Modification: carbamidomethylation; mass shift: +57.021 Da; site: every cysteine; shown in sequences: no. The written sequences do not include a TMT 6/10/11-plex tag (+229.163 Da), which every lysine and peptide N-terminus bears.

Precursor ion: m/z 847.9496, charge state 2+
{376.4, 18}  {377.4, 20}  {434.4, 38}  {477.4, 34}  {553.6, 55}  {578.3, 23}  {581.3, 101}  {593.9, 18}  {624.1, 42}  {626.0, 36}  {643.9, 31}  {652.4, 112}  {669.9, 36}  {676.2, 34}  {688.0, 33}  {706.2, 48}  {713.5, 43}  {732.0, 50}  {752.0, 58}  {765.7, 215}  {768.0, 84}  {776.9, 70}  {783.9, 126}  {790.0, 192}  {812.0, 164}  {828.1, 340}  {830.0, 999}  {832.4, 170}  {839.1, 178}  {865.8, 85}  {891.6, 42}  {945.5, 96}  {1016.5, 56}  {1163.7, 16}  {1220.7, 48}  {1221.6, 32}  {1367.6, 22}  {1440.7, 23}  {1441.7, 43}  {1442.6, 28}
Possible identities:
* FGFAIGS[+79.9663]QTTK - secure
Elemental formula: C69[13C]8H122N15[15N]2O23P; Mass error: +0.0 ppm; Intensity explained: 30%; Bonds covered: 7 of 10; Organism: Homo sapiens; Precursor neutral mass: 1693.885 Da
Interpreted peaks:
b(5): 765.7
precursor-H2O^2+: 839.1
y(6)-H3PO4: 832.4
b(4): 652.4
b(3): 581.3
y(7)-H3PO4: 945.5
y(8)-H3PO4: 1016.5
y(10)-H3PO4: 1220.7
b(7)-H3PO4: 891.6
b(2): 434.4
y(2): 477.4
y(3): 578.3
y(1): 376.4
y(9)-H3PO4: 1163.7

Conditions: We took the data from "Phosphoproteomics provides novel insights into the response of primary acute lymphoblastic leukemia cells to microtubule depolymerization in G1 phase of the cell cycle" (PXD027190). The sample is from Homo sapiens. Recorded for this sample: strain: ALL-5 primary acute lymphoblastic leukemia cells; material: cells (G1 phase, elutriated); health: acute lymphoblastic leukemia; medium: Iscove's Modified Dulbecco's Medium with supplements; extract: phosphopeptide enriched (TiO2 and Fe-NTA). The digestion used trypsin. These spectra were measured on Orbitrap Fusion Lumos. MS2 resolution: low (0.5 m/z tolerance).